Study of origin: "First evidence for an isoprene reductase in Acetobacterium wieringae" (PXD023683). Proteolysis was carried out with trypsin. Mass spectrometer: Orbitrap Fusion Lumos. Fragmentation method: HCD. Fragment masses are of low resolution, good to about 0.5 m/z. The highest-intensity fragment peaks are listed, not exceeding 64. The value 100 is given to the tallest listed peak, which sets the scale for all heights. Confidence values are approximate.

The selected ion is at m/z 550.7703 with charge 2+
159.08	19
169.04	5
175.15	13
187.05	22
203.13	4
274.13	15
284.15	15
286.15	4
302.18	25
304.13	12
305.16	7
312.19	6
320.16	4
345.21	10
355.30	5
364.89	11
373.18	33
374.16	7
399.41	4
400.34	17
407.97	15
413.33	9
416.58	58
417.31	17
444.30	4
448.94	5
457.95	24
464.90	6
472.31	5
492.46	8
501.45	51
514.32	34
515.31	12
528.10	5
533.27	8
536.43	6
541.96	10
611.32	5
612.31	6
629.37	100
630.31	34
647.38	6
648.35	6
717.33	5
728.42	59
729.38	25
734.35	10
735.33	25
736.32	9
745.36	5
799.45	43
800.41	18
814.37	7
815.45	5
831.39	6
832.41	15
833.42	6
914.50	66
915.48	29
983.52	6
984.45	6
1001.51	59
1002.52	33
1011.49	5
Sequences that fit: {"VSDAVDTTHR": "99%"}
Mass error: +0.2 ppm
Matched intensity: 76%
Order taken from the database: none
Peak labels: 159.08 [a2] | 169.04 [b2-H2O] | 175.15 [y1] | 187.05 [b2] | 274.13 [a3] | 284.15 [b3-H2O] | 302.18 [b3] | 312.19 [y2] | 345.21 [a4] | 355.30 [b4-H2O] | 364.89 [y6++] | 373.18 [b4] | 374.16 [b4 isotope] | 400.34 [y7++] | 413.33 [y3] | 444.30 [a5] | 457.95 [y8++] | 472.31 [b5] | 492.46 [y9-H2O++] | 501.45 [y9++] | 514.32 [y4] | 515.31 [y4 isotope] | 541.96 [prec-H2O++] | 611.32 [y5-H2O] | 612.31 [y5-NH3] | 629.37 [y5] | 630.31 [y5 isotope] | 728.42 [y6] | 729.38 [y6 isotope] | 799.45 [y7] | 800.41 [y7 isotope] | 914.50 [y8] | 915.48 [y8 isotope] | 983.52 [y9-H2O] | 1001.51 [y9] | 1002.52 [y9 isotope]